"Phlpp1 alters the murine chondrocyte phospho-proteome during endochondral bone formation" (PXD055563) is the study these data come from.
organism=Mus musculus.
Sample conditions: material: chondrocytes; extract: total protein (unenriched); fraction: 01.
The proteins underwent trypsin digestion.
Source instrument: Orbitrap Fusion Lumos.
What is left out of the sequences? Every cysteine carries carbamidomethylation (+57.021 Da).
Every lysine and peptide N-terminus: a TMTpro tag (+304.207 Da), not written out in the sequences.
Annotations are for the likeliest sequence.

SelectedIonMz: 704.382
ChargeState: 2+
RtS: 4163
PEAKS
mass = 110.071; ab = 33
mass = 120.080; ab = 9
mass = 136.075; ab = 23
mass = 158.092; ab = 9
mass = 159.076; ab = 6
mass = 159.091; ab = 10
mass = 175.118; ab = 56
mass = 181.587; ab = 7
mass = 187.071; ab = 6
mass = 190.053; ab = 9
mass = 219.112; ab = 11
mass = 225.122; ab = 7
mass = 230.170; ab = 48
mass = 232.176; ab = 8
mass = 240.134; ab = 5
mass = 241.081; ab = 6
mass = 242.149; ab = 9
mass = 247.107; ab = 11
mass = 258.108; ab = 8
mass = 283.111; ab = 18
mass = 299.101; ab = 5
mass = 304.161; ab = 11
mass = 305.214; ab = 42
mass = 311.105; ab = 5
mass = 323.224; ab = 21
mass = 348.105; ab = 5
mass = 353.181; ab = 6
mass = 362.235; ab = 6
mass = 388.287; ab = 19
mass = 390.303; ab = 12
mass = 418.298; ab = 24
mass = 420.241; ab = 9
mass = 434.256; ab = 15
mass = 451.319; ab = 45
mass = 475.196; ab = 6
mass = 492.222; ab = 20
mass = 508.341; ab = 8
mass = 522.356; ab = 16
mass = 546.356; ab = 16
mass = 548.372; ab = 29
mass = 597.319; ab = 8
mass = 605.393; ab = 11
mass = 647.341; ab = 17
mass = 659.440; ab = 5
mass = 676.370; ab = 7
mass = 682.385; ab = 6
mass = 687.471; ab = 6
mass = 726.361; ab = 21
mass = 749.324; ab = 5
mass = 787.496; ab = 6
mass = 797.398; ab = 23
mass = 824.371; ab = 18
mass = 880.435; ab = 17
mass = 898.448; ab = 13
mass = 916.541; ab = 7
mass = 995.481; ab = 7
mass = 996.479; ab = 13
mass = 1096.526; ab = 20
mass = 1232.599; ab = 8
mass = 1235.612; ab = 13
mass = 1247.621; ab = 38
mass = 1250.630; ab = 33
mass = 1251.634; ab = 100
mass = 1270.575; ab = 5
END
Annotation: 175.118 -> y1 +R, 304.161 -> y2 +E, 492.222 -> y4 +MG, 749.324 -> y6 +QE, 418.298 -> b1 +I, 546.356 -> b2 +Q, 659.440 -> b3 +L, 787.496 -> b4 +Q, 916.541 -> b5 +E, 158.092 -> y1-NH3, 475.196 -> y4-NH3, 390.303 -> a1, 305.214 -> intact tag
Candidate: IQLQEMGER
Confidence: firm
Matched intensity: 21%; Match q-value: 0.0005
Likely co-fragmented peptide: EYEATLEECCAK, 3+, precursor 704.35. Ions: 451.319 -> y1, 522.356 -> y2, 597.319 -> b2, 682.385 -> y3, 726.361 -> b3, 797.398 -> b4, 898.448 -> b5